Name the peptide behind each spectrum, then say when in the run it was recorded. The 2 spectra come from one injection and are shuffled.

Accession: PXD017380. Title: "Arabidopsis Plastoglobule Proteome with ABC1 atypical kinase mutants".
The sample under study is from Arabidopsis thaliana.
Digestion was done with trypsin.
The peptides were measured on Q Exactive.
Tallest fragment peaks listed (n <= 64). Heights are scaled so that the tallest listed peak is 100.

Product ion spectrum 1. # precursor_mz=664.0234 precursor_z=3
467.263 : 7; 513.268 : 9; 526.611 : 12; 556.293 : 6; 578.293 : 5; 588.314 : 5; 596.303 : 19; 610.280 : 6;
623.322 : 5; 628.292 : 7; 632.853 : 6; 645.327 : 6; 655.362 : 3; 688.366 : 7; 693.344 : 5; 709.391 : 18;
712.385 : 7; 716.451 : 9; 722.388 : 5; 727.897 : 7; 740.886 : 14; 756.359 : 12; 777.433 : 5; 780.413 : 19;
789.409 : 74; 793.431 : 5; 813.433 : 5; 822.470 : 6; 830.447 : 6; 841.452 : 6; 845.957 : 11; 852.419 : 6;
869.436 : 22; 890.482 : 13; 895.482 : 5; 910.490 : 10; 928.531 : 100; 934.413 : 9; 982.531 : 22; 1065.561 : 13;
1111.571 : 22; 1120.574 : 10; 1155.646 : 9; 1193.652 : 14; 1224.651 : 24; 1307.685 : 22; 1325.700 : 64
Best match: GLELPSEAKDQLLELTPH (near certain, 99%)
Explained peaks:
467.263: y4
513.268: internal-PSEAK
578.293: y5-H2O
596.303: y5
628.292: internal-PSEAKD
632.853: y11^2+
688.366: y12-H2O^2+
709.391: y6
740.886: y13^2+
780.413: y14-H2O^2+
789.409: y14^2+
822.470: y7
845.957: y15^2+
910.490: y16^2+
1065.561: y9
1193.652: y10
Retention time: 39.0 min

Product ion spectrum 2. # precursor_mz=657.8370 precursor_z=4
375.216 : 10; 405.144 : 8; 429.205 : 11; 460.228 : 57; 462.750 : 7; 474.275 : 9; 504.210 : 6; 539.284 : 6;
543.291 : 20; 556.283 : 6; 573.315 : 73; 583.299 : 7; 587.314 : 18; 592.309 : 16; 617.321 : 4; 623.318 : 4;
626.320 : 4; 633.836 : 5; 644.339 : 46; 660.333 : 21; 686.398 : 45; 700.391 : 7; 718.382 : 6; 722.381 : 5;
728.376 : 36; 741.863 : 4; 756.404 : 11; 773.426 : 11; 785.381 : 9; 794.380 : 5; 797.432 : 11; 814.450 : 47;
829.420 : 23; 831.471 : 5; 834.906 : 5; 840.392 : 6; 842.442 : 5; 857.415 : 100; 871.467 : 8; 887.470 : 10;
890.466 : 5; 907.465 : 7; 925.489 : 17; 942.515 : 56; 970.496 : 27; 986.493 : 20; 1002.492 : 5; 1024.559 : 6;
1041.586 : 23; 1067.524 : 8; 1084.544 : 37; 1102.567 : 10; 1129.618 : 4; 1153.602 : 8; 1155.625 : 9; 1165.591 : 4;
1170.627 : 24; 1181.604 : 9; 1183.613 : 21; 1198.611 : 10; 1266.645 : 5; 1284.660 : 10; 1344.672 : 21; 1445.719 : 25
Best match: GRDTLGQEINVTC[Propionamide]EVQQLLGNNR (very likely, 90%)
Explained peaks:
405.144: internal-TC[Propionamide]E
460.228: y4
543.291: b5
556.283: y5-NH3
573.315: y5
583.299: b11-H2O^2+
592.309: b11^2+
686.398: y6
728.376: b7
785.381: b14-H2O^2+
794.380: b14^2+
797.432: y7-NH3
814.450: y7
829.420: a8
834.906: b15-H2O^2+
840.392: b8-NH3
857.415: b8
925.489: y8-NH3
942.515: y8
970.496: b9
1024.559: y9-NH3
1041.586: y9
1067.524: b10-NH3
1084.544: b10
1153.602: y10-NH3
1165.591: b11-H2O
1170.627: y10
1183.613: b11
1266.645: b12-H2O
1284.660: b12
1344.672: y11
1445.719: y12
Retention time: 40.8 min